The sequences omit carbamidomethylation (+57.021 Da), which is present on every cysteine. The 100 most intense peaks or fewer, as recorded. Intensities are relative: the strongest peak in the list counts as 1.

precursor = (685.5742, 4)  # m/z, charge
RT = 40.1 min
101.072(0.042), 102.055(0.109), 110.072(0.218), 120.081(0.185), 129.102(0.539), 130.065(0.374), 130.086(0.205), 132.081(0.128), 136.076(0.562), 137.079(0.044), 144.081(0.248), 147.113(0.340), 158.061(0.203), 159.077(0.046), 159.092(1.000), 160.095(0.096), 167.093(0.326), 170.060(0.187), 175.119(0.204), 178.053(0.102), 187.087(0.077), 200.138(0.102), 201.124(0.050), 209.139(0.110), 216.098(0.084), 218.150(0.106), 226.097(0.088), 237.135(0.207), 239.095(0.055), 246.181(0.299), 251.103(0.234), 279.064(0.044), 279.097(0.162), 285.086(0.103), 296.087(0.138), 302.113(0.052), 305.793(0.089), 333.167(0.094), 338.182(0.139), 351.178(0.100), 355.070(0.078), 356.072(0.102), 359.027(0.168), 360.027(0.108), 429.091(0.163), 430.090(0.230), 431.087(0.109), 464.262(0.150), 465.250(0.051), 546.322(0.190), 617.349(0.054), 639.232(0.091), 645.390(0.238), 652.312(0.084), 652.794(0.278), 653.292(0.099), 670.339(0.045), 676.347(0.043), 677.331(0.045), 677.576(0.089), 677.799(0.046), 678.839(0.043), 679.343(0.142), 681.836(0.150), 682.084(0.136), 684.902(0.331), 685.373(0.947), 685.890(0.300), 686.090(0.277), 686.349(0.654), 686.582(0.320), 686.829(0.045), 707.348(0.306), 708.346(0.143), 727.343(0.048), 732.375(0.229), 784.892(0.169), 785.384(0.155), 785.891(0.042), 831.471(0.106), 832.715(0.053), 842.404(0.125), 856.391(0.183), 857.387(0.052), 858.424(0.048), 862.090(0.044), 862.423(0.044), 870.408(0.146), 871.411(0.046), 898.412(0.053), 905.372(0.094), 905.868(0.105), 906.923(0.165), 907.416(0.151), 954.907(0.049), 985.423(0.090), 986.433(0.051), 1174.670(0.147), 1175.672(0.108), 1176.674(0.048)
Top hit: HVNLQDYWDPDHSSDVWVNTLAK
Confidence: 99%
PTMs: none | Elemental formula: C123H175N33O39 | Precursor mass error: -1.7 ppm | Explained intensity: 36% | Protein: Uncharacterized protein C3orf85 (C3orf85, A0A1B0GTC6) | Residues: 38-60 | Precursor neutral mass: 2738.268 Da
Marked peaks: 147.113 is y1, 218.150 is y2, 546.322 is y5, 645.390 is y6, 831.471 is y7, 678.839 is y12++, 784.892 is y14++, 842.404 is y15++, 237.135 is b2, 351.178 is b3, 464.262 is b4, 707.348 is b6, 870.408 is b7, 905.372 is b15++, 954.907 is b16++, 129.102 is y1-H2O, 130.086 is y1-NH3, 200.138 is y2-H2O, 201.124 is y2-NH3, 670.339 is y12-NH3++, 727.343 is y13-H2O++, 333.167 is b3-H2O, 209.139 is a2, 639.232 is int(PDHSSD), 101.072 is immonium Q, 110.072 is immonium H, 136.076 is immonium Y, 159.092 is immonium W, 137.079 is immonium Y isotope, 160.095 is immonium W isotope, 708.346 is b6 isotope, 871.411 is b7 isotope, 905.868 is b15++ isotope

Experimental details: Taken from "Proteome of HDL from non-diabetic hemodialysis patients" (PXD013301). This sample is of Homo sapiens origin. Experimental condition: material: HDL from plasma; clinical group: hemodialysis, non-diabetic. Enzyme used for proteolysis: trypsin. MS instrument: Q Exactive.